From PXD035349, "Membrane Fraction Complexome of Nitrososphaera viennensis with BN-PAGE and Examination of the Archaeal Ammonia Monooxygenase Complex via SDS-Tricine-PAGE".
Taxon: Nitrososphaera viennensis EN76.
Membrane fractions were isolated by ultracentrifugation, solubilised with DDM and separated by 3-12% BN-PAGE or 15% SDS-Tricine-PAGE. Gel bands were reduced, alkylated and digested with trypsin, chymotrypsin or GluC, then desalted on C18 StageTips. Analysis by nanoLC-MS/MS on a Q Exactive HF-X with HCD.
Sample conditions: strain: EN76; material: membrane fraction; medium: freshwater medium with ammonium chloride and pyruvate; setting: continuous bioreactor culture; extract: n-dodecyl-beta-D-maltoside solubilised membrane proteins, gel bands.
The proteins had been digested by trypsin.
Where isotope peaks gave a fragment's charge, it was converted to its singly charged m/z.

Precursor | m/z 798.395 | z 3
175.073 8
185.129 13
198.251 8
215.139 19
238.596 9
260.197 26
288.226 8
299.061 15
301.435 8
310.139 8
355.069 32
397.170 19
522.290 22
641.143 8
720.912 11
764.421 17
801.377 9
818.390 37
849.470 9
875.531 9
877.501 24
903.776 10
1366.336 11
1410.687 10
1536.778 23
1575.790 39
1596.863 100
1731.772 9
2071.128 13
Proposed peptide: IAFTHTM(+15.99)PPDSSSQLEIFDLK, 0.90
Mods: oxidation on M7 | Monoisotopic mass: 2392.1621 Da | Matched intensity: 38% | From protein: Uncharacterized protein (NVIE_015150, A0A060HKG3) | Location: 125-145 | Organism: Nitrososphaera viennensis | Order taken from the database: I1-A2, F3-M7, P8-Q14, E16-I17, F18-D19, L20-K21
Assigned peaks: {"1575.790": "y_14", "818.390": "b_7", "260.197": "y_2", "877.501": "y_7", "522.290": "y_4", "397.170": "int PPDS", "764.421": "y_6", "185.129": "b_2", "310.139": "int PPD"}